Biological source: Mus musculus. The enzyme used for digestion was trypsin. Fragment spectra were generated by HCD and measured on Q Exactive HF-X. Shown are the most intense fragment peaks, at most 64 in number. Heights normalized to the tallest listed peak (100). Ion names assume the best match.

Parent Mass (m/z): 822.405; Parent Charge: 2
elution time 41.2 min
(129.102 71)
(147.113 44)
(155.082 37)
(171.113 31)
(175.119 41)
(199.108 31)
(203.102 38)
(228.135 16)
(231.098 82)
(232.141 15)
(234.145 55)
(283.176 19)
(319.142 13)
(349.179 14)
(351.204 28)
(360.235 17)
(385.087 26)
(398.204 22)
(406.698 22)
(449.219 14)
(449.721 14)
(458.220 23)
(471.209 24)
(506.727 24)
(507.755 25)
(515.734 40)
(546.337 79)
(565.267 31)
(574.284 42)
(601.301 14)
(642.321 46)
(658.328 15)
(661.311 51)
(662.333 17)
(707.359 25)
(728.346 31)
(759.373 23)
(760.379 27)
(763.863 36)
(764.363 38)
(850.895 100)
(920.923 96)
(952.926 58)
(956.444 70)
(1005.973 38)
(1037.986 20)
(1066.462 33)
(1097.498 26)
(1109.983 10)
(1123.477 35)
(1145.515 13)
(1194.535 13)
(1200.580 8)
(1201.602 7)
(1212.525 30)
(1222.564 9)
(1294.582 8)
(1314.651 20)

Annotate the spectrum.
147.113 y1 +K; 234.145 y2 +S; 574.284 y5 +PQD; 661.311 y6 +S; 760.379 y7 +V; 449.219 y8++ +H; 1200.580 y11 +GFV; 1314.651 y12 +N; 707.359 y13++ +V; 231.098 b2 +TE; 129.102 y1-H2O; 203.102 a2; 319.142 int(NGF); 449.721 y8++ isotope

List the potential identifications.
1. TEVNGFVHVSPQDSK | 99%

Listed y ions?
y1, y2, y5, y6, y7, y8, y11, y12 and y13.